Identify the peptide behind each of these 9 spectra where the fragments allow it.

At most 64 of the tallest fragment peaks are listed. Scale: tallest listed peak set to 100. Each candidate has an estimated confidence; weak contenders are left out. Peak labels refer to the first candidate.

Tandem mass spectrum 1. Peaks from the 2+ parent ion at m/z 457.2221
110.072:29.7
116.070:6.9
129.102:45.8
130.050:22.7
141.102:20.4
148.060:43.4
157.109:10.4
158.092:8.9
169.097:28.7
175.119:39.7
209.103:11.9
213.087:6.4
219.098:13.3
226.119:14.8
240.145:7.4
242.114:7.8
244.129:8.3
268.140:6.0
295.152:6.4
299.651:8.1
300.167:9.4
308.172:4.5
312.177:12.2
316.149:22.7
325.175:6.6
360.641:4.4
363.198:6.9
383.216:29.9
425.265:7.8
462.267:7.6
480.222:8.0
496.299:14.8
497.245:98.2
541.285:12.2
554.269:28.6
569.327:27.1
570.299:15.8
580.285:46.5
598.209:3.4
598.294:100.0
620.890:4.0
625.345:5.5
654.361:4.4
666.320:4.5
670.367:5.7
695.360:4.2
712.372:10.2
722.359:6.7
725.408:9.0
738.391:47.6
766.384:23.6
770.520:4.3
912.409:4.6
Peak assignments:
| m/z | ion |
|---|---|
| 130.05 | y(1)-H2O |
| 141.10 | internal-PA-CO |
| 148.06 | y(1) |
| 169.10 | internal-PA |
| 213.09 | internal-PD |
| 219.10 | y(2) |
| 226.12 | internal-QP |
| 268.14 | b(2)-NH3 |
| 299.65 | b(5) 2+ |
| 316.15 | y(3) |
| 480.22 | b(4)-NH3 |
| 497.25 | b(4) |
| 570.30 | a(5) |
| 580.29 | b(5)-H2O |
| 598.29 | b(5) |
| 738.39 | a(7) |
| 766.38 | b(7) |
Possible identities:
1. RQPDTPAE	high, 95%
Precursor error: -0.5 ppm
Bond coverage: 4 of 7
Source protein: Maleylacetoacetate isomerase (Gstz1, Q9WVL0)
Order taken from the database: R1-D4

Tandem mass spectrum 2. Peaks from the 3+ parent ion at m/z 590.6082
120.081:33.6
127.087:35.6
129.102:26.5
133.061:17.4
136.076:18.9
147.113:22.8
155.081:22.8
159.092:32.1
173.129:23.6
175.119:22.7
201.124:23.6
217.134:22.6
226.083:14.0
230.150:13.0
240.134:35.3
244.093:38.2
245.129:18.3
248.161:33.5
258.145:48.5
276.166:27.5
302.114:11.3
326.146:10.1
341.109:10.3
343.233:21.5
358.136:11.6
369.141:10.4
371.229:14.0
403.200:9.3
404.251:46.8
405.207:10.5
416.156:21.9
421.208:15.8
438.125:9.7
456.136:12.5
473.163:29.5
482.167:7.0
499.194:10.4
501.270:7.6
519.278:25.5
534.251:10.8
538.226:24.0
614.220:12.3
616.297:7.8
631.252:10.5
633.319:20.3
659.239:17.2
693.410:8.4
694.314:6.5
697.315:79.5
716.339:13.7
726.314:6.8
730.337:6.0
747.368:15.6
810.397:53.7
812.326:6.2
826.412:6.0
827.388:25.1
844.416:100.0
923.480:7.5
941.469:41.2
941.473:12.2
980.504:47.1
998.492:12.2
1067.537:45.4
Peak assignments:
| m/z | ion |
|---|---|
| 129.10 | y(1)-H2O |
| 147.11 | y(1) |
| 159.09 | Imm-W |
| 226.08 | b(2)-H2O |
| 230.15 | y(2)-H2O |
| 240.13 | internal-GVT-H2O |
| 244.09 | b(2) |
| 248.16 | y(2) |
| 258.15 | internal-GVT |
| 326.15 | internal-PNN |
| 341.11 | b(3)-NH3 |
| 358.14 | b(3) |
| 404.25 | y(4) |
| 416.16 | internal-NDW |
| 456.14 | b(4)-NH3 |
| 473.16 | b(4) |
| 501.27 | y(5)-H2O |
| 519.28 | y(5) |
| 538.23 | internal-PPNNN[+0.9840] |
| 616.30 | y(6)-NH3 |
| 631.25 | a(5) |
| 633.32 | y(6) |
| 659.24 | b(5) |
| 730.34 | y(7)-NH3 |
| 747.37 | y(7) |
| 812.33 | b(7)-NH3 |
| 826.41 | y(8)-H2O |
| 827.39 | y(8)-NH3 |
| 844.42 | y(8) |
| 941.47 | y(9) |
| 998.49 | y(10) |
Possible identities:
1. DQNDWIGPPNNN[+0.9840]GVTK	very high, 99%
Precursor error: +0.6 ppm
Bond coverage: 13 of 15
Order taken from the database: D1-Q2, G13-V14

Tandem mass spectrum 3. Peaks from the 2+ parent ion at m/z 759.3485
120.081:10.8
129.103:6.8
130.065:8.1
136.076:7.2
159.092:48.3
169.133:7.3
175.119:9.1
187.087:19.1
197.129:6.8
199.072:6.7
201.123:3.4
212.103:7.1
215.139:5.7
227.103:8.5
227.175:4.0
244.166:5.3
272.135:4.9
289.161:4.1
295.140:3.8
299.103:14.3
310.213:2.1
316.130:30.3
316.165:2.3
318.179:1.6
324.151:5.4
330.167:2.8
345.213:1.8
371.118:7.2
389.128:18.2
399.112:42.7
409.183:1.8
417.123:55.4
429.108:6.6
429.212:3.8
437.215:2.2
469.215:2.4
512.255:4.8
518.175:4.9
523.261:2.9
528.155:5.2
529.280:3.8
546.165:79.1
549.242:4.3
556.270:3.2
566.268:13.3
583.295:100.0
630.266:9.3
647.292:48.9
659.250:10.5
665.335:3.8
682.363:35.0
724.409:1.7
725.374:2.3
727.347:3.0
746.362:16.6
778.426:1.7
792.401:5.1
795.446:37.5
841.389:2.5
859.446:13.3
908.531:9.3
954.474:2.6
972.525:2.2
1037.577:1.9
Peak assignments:
| m/z | ion |
|---|---|
| 159.09 | Imm-W |
| 169.13 | internal-VP-CO |
| 175.12 | y(1) |
| 197.13 | internal-VP |
| 212.10 | internal-PN |
| 227.18 | internal-IL |
| 272.14 | y(2)-NH3 |
| 289.16 | y(2) |
| 310.21 | internal-LVP |
| 316.13 | internal-WE |
| 389.13 | a(3) |
| 399.11 | b(3)-H2O |
| 417.12 | b(3) |
| 429.21 | internal-WEI |
| 528.16 | b(4)-H2O |
| 546.17 | b(4) |
| 583.30 | y(5)-CH4SO |
| 630.27 | y(5)-NH3 |
| 647.29 | y(5) |
| 659.25 | b(5) |
| 682.36 | y(6)-CH4SO |
| 727.35 | parent-CH4SO 2+ |
| 746.36 | y(6) |
| 795.45 | y(7)-CH4SO |
| 859.45 | y(7) |
| 908.53 | y(8)-CH4SO |
| 972.53 | y(8) |
| 1037.58 | y(9)-CH4SO |
Possible identities:
1. C[+39.9949]SWEILVPNM[+15.9949]NR	moderate, 70%

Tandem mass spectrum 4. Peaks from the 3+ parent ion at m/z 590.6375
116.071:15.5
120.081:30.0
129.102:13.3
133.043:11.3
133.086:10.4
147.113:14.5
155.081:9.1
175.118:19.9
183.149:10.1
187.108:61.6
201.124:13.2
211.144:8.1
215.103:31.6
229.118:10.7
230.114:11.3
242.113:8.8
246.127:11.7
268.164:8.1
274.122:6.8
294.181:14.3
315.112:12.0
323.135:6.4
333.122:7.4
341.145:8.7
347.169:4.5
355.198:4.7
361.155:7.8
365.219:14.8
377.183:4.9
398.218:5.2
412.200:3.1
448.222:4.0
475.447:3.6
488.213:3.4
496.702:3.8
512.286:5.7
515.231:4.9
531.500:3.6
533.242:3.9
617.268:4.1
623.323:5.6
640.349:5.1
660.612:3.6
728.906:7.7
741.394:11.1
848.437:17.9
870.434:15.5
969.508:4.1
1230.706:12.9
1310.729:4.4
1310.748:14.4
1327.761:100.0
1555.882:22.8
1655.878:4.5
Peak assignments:
| m/z | ion |
|---|---|
| 120.08 | Imm-F |
| 129.10 | y(1)-H2O |
| 133.04 | Imm-C(cam) |
| 147.11 | y(1) |
| 155.08 | b(2)-H2O |
| 242.11 | internal-SPG |
| 268.16 | internal-PGL |
| 294.18 | y(2) |
| 315.11 | b(3)-H2O |
| 333.12 | b(3) |
| 347.17 | internal-QFA |
| 355.20 | internal-ISPG |
| 361.16 | internal-C[+57.0215]IS |
| 365.22 | y(3) |
| 377.18 | internal-TQF |
| 448.22 | internal-TQFA |
| 512.29 | y(4) |
| 515.23 | b(5)-H2O |
| 533.24 | b(5) |
| 623.32 | y(5)-NH3 |
| 640.35 | y(5) |
| 741.39 | y(6) |
| 870.43 | y(7) |
| 969.51 | y(8) |
Possible identities:
1. ATC[+57.0215]ISPGLVETQFAFK picked at isotope +1	very high, 99%
Bond coverage: 10 of 15
Source protein: Dehydrogenase/reductase SDR family member 11 (Dhrs11, Q3U0B3)
Order taken from the database: A1-C3, I4-S5, P6-L8

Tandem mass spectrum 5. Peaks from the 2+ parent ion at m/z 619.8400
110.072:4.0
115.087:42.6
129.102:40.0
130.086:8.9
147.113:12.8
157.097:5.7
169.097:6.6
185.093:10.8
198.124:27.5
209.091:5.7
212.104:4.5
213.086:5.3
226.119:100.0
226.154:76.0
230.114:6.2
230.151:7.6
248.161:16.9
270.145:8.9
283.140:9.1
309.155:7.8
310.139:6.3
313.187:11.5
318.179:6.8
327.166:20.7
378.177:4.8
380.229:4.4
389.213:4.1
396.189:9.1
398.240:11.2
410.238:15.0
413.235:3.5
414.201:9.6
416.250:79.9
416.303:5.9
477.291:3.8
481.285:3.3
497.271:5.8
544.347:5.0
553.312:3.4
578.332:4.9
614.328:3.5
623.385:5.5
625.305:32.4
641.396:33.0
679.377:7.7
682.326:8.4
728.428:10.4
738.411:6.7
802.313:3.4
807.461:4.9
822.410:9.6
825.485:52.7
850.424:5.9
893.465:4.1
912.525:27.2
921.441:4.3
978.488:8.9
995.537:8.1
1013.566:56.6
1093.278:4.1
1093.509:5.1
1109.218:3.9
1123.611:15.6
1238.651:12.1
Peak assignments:
| m/z | ion |
|---|---|
| 129.10 | y(1)-H2O |
| 130.09 | y(1)-NH3 |
| 147.11 | y(1) |
| 157.10 | internal-SP-CO |
| 169.10 | internal-PA |
| 185.09 | internal-SP |
| 198.12 | a(2) |
| 209.09 | b(2)-NH3 |
| 212.10 | internal-QT-H2O |
| 226.12 | b(2) |
| 226.15 | internal-PK |
| 230.11 | internal-QT |
| 230.15 | y(2)-H2O |
| 248.16 | y(2) |
| 270.15 | internal-PAT |
| 309.16 | b(3)-H2O |
| 310.14 | b(3)-NH3 |
| 313.19 | internal-SPK |
| 327.17 | b(3) |
| 396.19 | b(4)-H2O |
| 398.24 | y(4)-H2O |
| 410.24 | internal-PSPK |
| 414.20 | b(4) |
| 416.25 | y(4) |
| 544.35 | y(5) |
| 578.33 | internal-PSPKPA |
| 623.39 | y(6)-H2O |
| 641.40 | y(6) |
| 728.43 | y(7) |
| 825.49 | y(8) |
| 912.53 | y(9) |
| 1013.57 | y(10) |
| 1123.61 | y(11)-H2O |
Possible identities:
1. PQTSPSPKPATK	very high, 99%
Precursor error: -1.0 ppm
Bond coverage: 9 of 11
Source protein: Adenylyl cyclase-associated protein 1 (Cap1, P40124)
Order taken from the database: P1-Q2, P9-A10

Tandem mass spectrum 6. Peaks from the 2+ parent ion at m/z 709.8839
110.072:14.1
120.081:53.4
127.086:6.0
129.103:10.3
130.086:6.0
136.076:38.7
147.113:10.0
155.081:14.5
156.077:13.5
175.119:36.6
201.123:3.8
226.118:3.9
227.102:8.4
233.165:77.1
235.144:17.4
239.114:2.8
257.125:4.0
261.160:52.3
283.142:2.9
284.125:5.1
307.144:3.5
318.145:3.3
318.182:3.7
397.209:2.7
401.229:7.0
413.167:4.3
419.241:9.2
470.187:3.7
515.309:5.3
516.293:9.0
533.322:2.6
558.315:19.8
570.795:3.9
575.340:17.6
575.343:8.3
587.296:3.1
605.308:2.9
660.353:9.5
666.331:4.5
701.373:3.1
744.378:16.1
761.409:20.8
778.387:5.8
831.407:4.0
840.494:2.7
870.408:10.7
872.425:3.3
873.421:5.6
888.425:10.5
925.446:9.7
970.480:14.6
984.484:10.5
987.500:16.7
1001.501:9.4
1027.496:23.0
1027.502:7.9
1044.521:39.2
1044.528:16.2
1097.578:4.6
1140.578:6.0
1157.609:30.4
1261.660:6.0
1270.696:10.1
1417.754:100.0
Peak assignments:
| m/z | ion |
|---|---|
| 120.08 | Imm-F |
| 127.09 | internal-GP-CO |
| 155.08 | internal-GP |
| 175.12 | y(1) |
| 227.10 | internal-PE |
| 233.17 | a(2) |
| 261.16 | b(2) |
| 284.13 | internal-GPE |
| 397.21 | internal-IGPE |
| 401.23 | internal-PFR |
| 413.17 | internal-PEGE |
| 558.32 | y(4)-NH3 |
| 570.80 | y(10)-NH3 2+ |
| 575.34 | y(4) |
| 744.38 | y(6)-NH3 |
| 761.41 | y(6) |
| 873.42 | y(7)-NH3 |
| 970.48 | y(8)-NH3 |
| 987.50 | y(8) |
| 1027.50 | y(9)-NH3 |
| 1044.52 | y(9) |
| 1140.58 | y(10)-NH3 |
| 1157.61 | y(10) |
| 1270.70 | y(11) |
| 1417.75 | parent |
Possible identities:
1. FLIGPEGEPFRR picked at isotope +1	very high, 99%
Bond coverage: 7 of 11
Source protein: Glutathione peroxidase 2 (Gpx2, Q9JHC0)
Order taken from the database: P5-E6, G7-E8, P9-R11

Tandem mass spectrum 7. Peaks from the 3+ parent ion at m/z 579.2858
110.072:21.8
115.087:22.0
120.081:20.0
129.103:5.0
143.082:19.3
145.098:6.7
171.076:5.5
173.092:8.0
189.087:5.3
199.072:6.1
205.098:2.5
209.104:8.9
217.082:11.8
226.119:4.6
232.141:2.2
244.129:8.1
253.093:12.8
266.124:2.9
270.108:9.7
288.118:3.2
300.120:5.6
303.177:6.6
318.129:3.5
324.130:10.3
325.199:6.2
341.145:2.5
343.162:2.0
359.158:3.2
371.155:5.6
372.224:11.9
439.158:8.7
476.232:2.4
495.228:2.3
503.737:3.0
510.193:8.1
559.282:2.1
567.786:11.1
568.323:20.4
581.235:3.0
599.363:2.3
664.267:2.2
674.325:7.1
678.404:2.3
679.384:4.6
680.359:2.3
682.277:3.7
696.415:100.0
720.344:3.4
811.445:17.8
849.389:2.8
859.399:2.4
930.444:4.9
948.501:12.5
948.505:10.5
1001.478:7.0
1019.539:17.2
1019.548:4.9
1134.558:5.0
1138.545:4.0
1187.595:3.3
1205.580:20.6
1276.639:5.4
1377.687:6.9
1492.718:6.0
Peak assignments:
| m/z | ion |
|---|---|
| 110.07 | Imm-H |
| 115.09 | a(2) |
| 129.10 | y(1)-H2O |
| 143.08 | b(2) |
| 145.10 | internal-AT-CO |
| 173.09 | internal-AT |
| 189.09 | internal-TD-CO |
| 199.07 | internal-TD-H2O |
| 209.10 | internal-AH |
| 217.08 | internal-TD |
| 226.12 | b(3)-H2O |
| 244.13 | b(3) |
| 253.09 | internal-HD |
| 270.11 | internal-ATD-H2O |
| 288.12 | internal-ATD |
| 300.12 | internal-TDT-H2O |
| 318.13 | internal-TDT |
| 324.13 | internal-DAH |
| 325.20 | internal-PAR |
| 341.15 | b(4)-H2O |
| 359.16 | b(4) |
| 372.22 | y(4) |
| 439.16 | internal-DAHD |
| 567.79 | y(11) 2+ |
| 599.36 | y(6) |
| 679.38 | y(7)-NH3 |
| 696.42 | y(7) |
| 811.45 | y(8) |
| 948.50 | y(9) |
| 1019.54 | y(10) |
| 1134.56 | y(11) |
| 1187.60 | y(12)-H2O |
| 1276.64 | y(13) |
| 1377.69 | y(14) |
| 1492.72 | y(15) |
Possible identities:
1. AATDTAADAHDPARPGAK	very high, 99%
Precursor error: +4.1 ppm
Bond coverage: 11 of 17
Source protein: Alpha-2-macroglobulin (A2M, Q7SIH1)
Order taken from the database: A13-R14, P15-K18

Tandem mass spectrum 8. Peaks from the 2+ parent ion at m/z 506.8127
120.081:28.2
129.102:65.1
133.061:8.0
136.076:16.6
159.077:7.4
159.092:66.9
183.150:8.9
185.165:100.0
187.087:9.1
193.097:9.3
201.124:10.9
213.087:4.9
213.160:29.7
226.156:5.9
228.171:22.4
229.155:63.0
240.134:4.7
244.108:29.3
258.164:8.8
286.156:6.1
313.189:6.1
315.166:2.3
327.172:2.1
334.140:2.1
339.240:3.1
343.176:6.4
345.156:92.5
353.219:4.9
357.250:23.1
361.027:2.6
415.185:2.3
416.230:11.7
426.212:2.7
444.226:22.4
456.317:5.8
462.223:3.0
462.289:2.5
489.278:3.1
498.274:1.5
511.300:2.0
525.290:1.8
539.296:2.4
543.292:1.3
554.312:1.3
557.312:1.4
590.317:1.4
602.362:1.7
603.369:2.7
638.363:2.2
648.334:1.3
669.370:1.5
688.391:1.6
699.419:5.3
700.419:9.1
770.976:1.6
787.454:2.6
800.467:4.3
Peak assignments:
| m/z | ion |
|---|---|
| 159.08 | internal-TG |
| 159.09 | Imm-W |
| 185.17 | a(2) |
| 201.12 | internal-VT |
| 213.16 | b(2) |
| 226.16 | internal-KP |
| 228.17 | internal-VK |
| 229.16 | y(2) |
| 244.11 | internal-GW |
| 286.16 | internal-WV |
| 313.19 | y(5)-NH3 2+ |
| 339.24 | y(3)-H2O |
| 343.18 | internal-GWV |
| 345.16 | internal-TGW |
| 353.22 | b(4)-H2O |
| 357.25 | y(3) |
| 444.23 | internal-VTGW |
| 456.32 | y(4) |
| 511.30 | internal-WVKP |
| 539.30 | b(5)-H2O |
| 557.31 | b(5) |
| 638.36 | b(6)-H2O |
| 699.42 | y(6) |
| 800.47 | y(7) |
Possible identities:
1. LVTGWVKPI	very high, 99%
Precursor error: -0.8 ppm
Bond coverage: 5 of 8
Source protein: Isocitrate dehydrogenase [NADP] cytoplasmic (Idh1, O88844)
Order taken from the database: L1-V2, G4-W5, P8-I9

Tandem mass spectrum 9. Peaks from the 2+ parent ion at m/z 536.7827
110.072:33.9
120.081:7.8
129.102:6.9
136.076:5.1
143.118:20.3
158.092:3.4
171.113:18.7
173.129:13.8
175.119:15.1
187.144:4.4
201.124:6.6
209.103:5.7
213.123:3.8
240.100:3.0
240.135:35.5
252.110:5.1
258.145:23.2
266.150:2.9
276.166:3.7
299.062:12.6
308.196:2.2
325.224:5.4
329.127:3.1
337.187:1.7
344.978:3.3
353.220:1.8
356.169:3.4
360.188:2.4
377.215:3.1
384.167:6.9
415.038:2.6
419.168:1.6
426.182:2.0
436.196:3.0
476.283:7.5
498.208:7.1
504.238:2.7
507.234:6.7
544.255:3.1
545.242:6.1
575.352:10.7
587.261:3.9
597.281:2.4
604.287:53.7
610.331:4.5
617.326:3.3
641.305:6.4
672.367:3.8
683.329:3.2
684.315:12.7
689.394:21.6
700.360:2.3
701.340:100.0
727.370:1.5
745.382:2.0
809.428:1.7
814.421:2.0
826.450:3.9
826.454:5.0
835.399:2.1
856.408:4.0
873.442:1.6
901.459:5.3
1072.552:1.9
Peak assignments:
| m/z | ion |
|---|---|
| 110.07 | Imm-H |
| 120.08 | Imm-F |
| 158.09 | y(1)-NH3 |
| 175.12 | y(1) |
| 276.17 | y(2) |
| 356.17 | a(3) |
| 360.19 | y(3)-NH3 |
| 377.22 | y(3) |
| 384.17 | b(3) |
| 476.28 | y(4) |
| 498.21 | b(4) |
| 575.35 | y(5) |
| 597.28 | b(5) |
| 672.37 | y(6)-NH3 |
| 689.39 | y(6) |
| 809.43 | y(7)-NH3 |
| 826.45 | y(7) |
| 1072.55 | parent |
Possible identities:
1. [+27.9949]-FAHNVVTTR	high, 85%
Precursor error: +4.4 ppm
Bond coverage: 7 of 8
Source protein: Inter-alpha-trypsin inhibitor heavy chain H3 (Itih3, Q61704)
Order taken from the database: F1-A2
Further peaks fit a co-eluting peptide: GLSLPPAC[+57.0215]TR, 2+, precursor 536.28. Ions: b(2) 171.11, b(3) 258.15, y(3) 436.20, y(4) 507.23, y(5) 604.29, y(6) 701.34, y(7) 814.42, y(8) 901.46

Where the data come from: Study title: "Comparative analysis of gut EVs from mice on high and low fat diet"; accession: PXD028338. The sample was sourced from Mus musculus. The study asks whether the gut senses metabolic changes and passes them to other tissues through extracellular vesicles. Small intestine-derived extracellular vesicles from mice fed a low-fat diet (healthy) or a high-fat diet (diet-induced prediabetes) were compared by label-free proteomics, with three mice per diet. Recorded for this sample: material: small intestine-derived extracellular vesicles; treatment: high-fat diet; extract: ultracentrifugation and sucrose cushion EV pellet. Protein cleavage by trypsin. MS/MS acquired on Q Exactive HF.